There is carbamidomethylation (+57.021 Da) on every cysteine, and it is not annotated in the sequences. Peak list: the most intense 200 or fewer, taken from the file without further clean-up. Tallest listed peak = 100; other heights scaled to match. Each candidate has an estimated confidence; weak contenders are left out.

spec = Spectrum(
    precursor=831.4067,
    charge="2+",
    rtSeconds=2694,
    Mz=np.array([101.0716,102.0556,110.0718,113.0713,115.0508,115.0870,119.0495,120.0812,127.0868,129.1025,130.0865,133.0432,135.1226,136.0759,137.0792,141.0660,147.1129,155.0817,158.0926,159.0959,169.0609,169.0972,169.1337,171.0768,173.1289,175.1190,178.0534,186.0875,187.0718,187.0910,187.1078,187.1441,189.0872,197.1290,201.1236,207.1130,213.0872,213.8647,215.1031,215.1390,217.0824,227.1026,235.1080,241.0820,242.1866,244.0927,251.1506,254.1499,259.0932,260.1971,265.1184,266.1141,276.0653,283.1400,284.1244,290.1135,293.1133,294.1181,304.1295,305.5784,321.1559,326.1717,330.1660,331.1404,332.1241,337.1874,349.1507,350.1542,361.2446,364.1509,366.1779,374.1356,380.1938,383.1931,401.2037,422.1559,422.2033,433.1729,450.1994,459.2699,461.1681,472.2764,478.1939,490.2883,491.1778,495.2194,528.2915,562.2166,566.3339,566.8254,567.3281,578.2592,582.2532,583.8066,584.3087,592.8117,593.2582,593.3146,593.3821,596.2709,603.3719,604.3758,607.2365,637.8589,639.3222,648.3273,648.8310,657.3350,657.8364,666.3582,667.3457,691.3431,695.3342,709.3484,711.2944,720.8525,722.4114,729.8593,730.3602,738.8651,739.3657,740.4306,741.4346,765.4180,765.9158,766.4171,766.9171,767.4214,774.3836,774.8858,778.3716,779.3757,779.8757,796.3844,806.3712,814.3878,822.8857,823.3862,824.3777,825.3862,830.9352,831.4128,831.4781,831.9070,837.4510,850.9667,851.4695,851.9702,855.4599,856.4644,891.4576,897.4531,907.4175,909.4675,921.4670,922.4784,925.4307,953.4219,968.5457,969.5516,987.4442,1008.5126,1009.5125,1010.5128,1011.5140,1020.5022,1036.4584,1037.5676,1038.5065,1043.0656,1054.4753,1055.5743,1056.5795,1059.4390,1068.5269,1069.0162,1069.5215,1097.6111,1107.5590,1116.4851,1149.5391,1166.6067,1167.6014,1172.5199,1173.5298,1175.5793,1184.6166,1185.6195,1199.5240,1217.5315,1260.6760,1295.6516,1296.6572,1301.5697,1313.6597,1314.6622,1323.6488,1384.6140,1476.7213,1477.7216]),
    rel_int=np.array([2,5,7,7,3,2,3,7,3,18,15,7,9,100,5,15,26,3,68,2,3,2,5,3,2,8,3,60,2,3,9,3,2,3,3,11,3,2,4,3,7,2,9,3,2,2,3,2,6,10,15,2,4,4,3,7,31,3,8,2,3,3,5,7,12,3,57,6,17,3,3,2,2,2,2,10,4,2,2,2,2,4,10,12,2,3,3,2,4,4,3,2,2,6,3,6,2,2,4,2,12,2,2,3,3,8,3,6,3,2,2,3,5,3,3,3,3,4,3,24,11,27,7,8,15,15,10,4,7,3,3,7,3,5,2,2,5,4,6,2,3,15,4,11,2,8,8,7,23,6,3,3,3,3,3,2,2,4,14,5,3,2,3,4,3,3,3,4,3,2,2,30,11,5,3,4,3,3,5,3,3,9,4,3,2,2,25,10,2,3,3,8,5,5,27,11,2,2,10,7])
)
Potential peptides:
1. NAYEESLDHLETLK	0.99
Molecular formula: C72H112N18O27; Monoisotopic mass: 1660.7944 Da; Mass error: +2.7 ppm; Matched intensity: 69%; Backbone bonds with an ion: 13 of 13; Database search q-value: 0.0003; Protein's organism: Mus musculus
Explained peaks:
imm. E	102.0556
imm. H	110.0718
y1-H2O	129.1025
y1-NH3	130.0865
imm. Y	136.0759
imm. Y+i	137.0792
y1	147.1129
a2	158.0926
a2+i	159.0959
b2-NH3	169.0609
int(SL-CO)	173.1289
b2	186.0875
b2+i	187.0910
int(TL-CO)	187.1441
int(ES-CO)	189.0872
int(TL-H2O)	197.1290
int(SL)	201.1236
int(AY-CO)	207.1130
int(TL)	215.1390
int(ES)	217.0824
int(AY)	235.1080
int(EE-H2O)	241.0820
y2-H2O	242.1866
int(HL)	251.1506
int(EE)	259.0932
y2	260.1971
int(YE-CO)	265.1184
int(YE)	293.1133
int(YE)+i	294.1181
a3	321.1559
int(ESL)	330.1660
b3-H2O	331.1404
b3-NH3	332.1241
b3	349.1507
b3+i	350.1542
y3	361.2446
int(AYE)	364.1509
int(LDH)	366.1779
int(HLE)	380.1938
int(YEE)	422.1559
a4	450.1994
b4-NH3	461.1681
y4-H2O	472.2764
b4	478.1939
y4	490.2883
int(DHLE)	495.2194
y9^2	528.2915
y10-H2O^2	583.8066
y10-H2O^2+i	584.3087
y10^2	592.8117
y10^2+i	593.3146
y5	603.3719
y5+i	604.3758
b5	607.2365
y11-H2O^2	648.3273
y11-H2O^2+i	648.8310
y11^2	657.3350
y11^2+i	657.8364
y12-H2O^2	729.8593
y12-H2O^2+i	730.3602
y12^2	738.8651
y12^2+i	739.3657
y6	740.4306
y6+i	741.4346
y13^2	774.3836
y13^2+i	774.8858
p-NH3^2	822.8857
p-NH3^2+i	823.3862
y7-H2O	837.4510
y7	855.4599
y7+i	856.4644
y8	968.5457
y8+i	969.5516
y9-H2O	1037.5676
y9	1055.5743
y9+i	1056.5795
b9	1059.4390
y10-H2O	1166.6067
y10-H2O+i	1167.6014
b10	1172.5199
b10+i	1173.5298
y10	1184.6166
y10+i	1185.6195
y11-H2O	1295.6516
y11-H2O+i	1296.6572
b11	1301.5697
y11	1313.6597
y11+i	1314.6622
b12-H2O	1384.6140
y12	1476.7213
y12+i	1477.7216

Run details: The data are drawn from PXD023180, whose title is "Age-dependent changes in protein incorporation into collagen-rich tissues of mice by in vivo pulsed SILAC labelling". Sampled organism(s): Mus musculus. The peptides come from proteins digested with trypsin. Peptides were fragmented with HCD.